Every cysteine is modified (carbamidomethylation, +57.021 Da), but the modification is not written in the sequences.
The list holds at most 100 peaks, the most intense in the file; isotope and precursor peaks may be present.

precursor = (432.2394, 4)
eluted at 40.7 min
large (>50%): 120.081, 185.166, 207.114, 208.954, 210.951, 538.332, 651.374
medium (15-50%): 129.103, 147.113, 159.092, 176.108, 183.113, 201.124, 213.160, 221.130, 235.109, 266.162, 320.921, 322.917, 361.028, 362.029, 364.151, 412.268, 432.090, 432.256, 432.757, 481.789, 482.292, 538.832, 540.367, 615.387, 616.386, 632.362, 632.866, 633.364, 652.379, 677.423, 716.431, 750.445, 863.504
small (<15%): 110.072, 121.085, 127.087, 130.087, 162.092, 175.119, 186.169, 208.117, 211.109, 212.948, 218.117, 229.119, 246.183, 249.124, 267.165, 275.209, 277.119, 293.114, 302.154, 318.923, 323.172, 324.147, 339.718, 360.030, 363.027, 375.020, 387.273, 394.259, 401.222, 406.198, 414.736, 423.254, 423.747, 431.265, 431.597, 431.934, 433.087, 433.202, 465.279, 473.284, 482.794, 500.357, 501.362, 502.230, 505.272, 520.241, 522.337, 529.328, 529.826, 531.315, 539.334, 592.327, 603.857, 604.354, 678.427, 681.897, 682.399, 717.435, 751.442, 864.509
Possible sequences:
1. SFEVGMLVWHKHKK - almost certain, 99%
Modified residues: none
Calculated monoisotopic mass: 1724.9185 Da
Backbone bonds with an ion: 12 of 13
Source protein: PWWP domain-containing DNA repair factor 3A (PWWP3A, Q2TAK8)
Location: 408-421
Annotated peaks:
  110.072 Imm-H
  120.081 Imm-F
  121.085 Imm-F 13C
  129.103 y(1)-H2O
  130.087 y(1)-NH3
  147.113 y(1)
  159.092 Imm-W
  207.114 a(2)
  208.117 a(2) 13C
  235.109 b(2)
  275.209 y(2)
  302.154 internal-GML
  364.151 b(3)
  394.259 y(3)-H2O
  401.222 internal-VGML
  412.268 y(3)
  423.747 y(6)-NH3 2+
  481.789 y(7) 2+
  482.292 y(7) 2+ 13C
  482.794 y(7) 2+ 13C2
  502.230 b(5)-H2O
  520.241 b(5)
  531.315 internal-HKHK
  538.332 y(8) 2+
  538.832 y(8) 2+ 13C
  539.334 y(8) 2+ 13C2
  540.367 y(4)
  603.857 y(9) 2+
  632.362 y(10) 2+
  632.866 y(10) 2+ 13C
  633.364 y(10) 2+ 13C2
  677.423 y(5)
  678.427 y(5) 13C
  681.897 y(11) 2+
  863.504 y(6)
  864.509 y(6) 13C

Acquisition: Source organism: Homo sapiens. Protease: trypsin. Method used for fragmentation: HCD.